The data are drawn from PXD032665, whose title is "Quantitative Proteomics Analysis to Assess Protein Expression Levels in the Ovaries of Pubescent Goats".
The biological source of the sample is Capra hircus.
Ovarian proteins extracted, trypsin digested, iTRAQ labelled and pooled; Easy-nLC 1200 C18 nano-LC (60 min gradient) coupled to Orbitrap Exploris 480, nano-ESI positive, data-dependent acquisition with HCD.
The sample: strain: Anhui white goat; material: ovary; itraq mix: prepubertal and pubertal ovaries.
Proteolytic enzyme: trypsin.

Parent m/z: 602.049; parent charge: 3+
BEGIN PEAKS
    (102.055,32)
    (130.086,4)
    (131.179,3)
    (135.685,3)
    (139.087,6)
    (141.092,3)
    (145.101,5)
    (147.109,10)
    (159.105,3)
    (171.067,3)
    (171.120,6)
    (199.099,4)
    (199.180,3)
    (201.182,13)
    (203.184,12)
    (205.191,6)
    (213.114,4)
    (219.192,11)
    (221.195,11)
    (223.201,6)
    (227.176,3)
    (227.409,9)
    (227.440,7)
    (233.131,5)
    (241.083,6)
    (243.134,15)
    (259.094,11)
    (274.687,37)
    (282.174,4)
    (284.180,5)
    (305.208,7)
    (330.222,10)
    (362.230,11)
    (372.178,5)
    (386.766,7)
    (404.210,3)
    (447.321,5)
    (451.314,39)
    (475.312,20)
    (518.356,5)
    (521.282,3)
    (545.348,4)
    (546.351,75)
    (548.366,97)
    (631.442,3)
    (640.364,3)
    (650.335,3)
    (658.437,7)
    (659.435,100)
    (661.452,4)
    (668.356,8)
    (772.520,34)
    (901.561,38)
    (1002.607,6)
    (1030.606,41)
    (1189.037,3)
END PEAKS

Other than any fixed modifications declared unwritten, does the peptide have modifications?
Yes; an iTRAQ 8-plex tag on the N-terminus and an iTRAQ 8-plex tag on K11.

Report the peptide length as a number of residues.
11 residues long.

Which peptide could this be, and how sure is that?
(itraq8)-GLALLEELLPK(itraq8)
Assignment confidence: 0.99
Also possible: nothing close

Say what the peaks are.
| m/z | ion |
|---|---|
| 102.06 | Imm-E |
| 199.18 | internal-LL-28 |
| 227.18 | internal-LL |
| 243.13 | internal-LE |
| 274.69 | y2^2+ |
| 305.21 | intact tag |
| 362.23 | b1 |
| 447.32 | a2 |
| 451.31 | y1 |
| 475.31 | b2 |
| 518.36 | a3 |
| 546.35 | b3 |
| 548.37 | y2 |
| 631.44 | a4 |
| 659.44 | b4 |
| 661.45 | y3 |
| 772.52 | b5 |
| 901.56 | b6 |
| 1002.61 | a7 |
| 1030.61 | b7 |

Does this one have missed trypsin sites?
No missed cleavages.

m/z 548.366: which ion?
Assignment for m/z 548.366: y2, i.e. the last 2 residues (PK), charge 1+.

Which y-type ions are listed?
y1, y2 and y3.

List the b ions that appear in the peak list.
b1, b2, b3, b4, b5, b6 and b7.